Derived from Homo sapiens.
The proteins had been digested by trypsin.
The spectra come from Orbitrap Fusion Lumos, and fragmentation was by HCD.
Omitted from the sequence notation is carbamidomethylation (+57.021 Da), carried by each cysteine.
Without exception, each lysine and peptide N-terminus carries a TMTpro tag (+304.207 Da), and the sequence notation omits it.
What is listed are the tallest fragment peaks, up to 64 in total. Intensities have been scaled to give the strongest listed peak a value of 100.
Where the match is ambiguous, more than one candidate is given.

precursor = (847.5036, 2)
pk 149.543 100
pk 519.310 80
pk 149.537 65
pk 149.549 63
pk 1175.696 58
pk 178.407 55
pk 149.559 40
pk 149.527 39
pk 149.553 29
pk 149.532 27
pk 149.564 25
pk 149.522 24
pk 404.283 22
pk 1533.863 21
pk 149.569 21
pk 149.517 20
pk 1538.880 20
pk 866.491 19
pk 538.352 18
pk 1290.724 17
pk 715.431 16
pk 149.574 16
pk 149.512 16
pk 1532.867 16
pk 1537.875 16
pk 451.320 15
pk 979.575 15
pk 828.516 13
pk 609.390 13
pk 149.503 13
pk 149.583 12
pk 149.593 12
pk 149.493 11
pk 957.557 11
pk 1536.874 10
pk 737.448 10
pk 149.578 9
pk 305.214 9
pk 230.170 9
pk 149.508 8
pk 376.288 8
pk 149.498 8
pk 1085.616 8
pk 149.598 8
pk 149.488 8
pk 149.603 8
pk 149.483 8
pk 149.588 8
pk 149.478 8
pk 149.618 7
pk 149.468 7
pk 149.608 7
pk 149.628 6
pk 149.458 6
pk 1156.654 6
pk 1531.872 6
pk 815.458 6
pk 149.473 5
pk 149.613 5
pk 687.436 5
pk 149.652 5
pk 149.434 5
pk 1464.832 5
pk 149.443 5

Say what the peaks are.
y1 (451.32), y2 (538.35), y3 (609.39), y4 (737.45), y5 (866.49), y6 (979.58), y8 (1175.70), y9 (1290.72), b1 (404.28), b2 (519.31), b4 (715.43), b5 (828.52), b6 (957.56), b7 (1085.62), b8 (1156.65), a1 (376.29), a4 (687.44), tag ion (305.21)

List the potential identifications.
#1 VDPVIEQASK: confident, 99%